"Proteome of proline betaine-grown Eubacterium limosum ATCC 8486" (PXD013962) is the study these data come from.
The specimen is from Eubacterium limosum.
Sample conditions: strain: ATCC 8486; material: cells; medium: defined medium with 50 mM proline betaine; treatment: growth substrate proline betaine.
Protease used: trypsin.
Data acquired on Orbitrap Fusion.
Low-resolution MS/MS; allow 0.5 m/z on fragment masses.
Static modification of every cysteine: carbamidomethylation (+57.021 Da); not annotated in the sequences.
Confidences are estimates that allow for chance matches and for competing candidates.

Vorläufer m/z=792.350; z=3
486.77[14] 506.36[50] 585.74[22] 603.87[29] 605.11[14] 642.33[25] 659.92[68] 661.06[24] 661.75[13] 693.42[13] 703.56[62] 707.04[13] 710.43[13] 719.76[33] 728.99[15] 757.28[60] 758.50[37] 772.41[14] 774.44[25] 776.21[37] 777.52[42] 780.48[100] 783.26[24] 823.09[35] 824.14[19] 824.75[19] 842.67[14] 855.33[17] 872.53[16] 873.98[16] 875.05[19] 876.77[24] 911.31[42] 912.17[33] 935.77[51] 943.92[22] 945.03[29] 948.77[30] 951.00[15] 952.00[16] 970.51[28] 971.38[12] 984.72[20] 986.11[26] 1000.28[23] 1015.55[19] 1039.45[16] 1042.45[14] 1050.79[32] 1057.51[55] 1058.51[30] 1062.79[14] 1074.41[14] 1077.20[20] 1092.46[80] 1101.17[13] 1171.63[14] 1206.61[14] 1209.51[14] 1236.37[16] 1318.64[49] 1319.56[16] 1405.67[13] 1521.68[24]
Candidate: DTGMSEDDLQLISDYWETTR (high)
Molecular formula: C100H151N25O40S; Theoretical neutral mass: 2374.0271 Da; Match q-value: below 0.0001
What each peak is:
486.77[14][?] 506.36[50][y4] 585.74[22][?] 603.87[29][?] 605.11[14][?] 642.33[25][y10^2+] 659.92[68][b12^2+] 661.06[24][?] 661.75[13][?] 693.42[13][?] 703.56[62][b13^2+] 707.04[13][?] 710.43[13][?] 719.76[33][?] 728.99[15][?] 757.28[60][?] 758.50[37][?] 772.41[14][?] 774.44[25][?] 776.21[37][?] 777.52[42][?] 780.48[100][?] 783.26[24][?] 823.09[35][?] 824.14[19][?] 824.75[19][?] 842.67[14][b15^2+] 855.33[17][y6] 872.53[16][?] 873.98[16][?] 875.05[19][?] 876.77[24][?] 911.31[42][?] 912.17[33][?] 935.77[51][b16^2+] 943.92[22][?] 945.03[29][?] 948.77[30][?] 951.00[15][?] 952.00[16][?] 970.51[28][y7] 971.38[12][y7 M+1] 984.72[20][?] 986.11[26][y16^2+] 1000.28[23][b17^2+] 1015.55[19][?] 1039.45[16][?] 1042.45[14][?] 1050.79[32][b18^2+] 1057.51[55][y8] 1058.51[30][y8 M+1] 1062.79[14][?] 1074.41[14][b10-18] 1077.20[20][?] 1092.46[80][b10] 1101.17[13][b19^2+] 1171.63[14][?] 1206.61[14][?] 1209.51[14][?] 1236.37[16][?] 1318.64[49][b12] 1319.56[16][b12 M+1] 1405.67[13][b13] 1521.68[24][?]